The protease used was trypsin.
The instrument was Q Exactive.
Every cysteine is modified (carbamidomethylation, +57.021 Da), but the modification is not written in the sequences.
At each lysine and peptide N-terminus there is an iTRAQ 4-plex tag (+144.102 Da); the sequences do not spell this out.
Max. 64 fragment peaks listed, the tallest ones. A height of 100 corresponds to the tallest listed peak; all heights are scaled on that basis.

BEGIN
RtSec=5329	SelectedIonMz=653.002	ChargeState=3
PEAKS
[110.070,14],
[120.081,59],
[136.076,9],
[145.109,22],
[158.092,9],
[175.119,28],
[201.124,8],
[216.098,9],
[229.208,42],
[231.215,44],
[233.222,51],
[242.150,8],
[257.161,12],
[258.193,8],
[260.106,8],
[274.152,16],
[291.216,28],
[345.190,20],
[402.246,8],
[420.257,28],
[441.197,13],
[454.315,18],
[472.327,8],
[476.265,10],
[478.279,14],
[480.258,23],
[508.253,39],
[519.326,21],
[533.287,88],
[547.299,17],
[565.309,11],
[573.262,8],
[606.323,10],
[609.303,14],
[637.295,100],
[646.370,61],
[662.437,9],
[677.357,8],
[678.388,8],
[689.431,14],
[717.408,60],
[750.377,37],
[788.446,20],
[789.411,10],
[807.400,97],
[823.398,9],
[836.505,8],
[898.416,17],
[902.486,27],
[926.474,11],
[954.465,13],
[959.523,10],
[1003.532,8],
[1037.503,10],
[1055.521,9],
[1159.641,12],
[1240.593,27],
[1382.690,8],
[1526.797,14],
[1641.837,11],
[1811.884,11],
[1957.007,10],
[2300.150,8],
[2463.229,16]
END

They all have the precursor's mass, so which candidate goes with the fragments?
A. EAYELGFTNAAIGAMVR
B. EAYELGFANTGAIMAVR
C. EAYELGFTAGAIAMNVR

A fits best. For the b and y ions, the match counts are 17 for A, 12 for B and 11 for C.

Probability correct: 99%
Fragment ions: [(175.12, "y(1) +R"), (476.27, "y(4) +AMV"), (533.29, "y(5) +G"), (646.37, "y(6) +I"), (717.41, "y(7) +A"), (788.45, "y(8) +A"), (902.49, "y(9) +N"), (1003.53, "y(10) +T"), (274.15, "b(1) +E"), (345.19, "b(2) +A"), (508.25, "b(3) +Y"), (637.30, "b(4) +E"), (750.38, "b(5) +L"), (807.40, "b(6) +G"), (954.47, "b(7) +F"), (1055.52, "b(8) +T"), (1240.59, "b(10) +NA"), (158.09, "y(1)-NH3"), (257.16, "y(2)-NH3"), (1037.50, "b(8)-H2O"), (480.26, "a(3)"), (609.30, "a(4)"), (926.47, "a(7)"), (1957.01, "prec"), (216.10, "internal TN"), (242.15, "internal AIG"), (260.11, "internal GAM"), (120.08, "Imm-F"), (136.08, "Imm-Y"), (145.11, "cleaved tag")]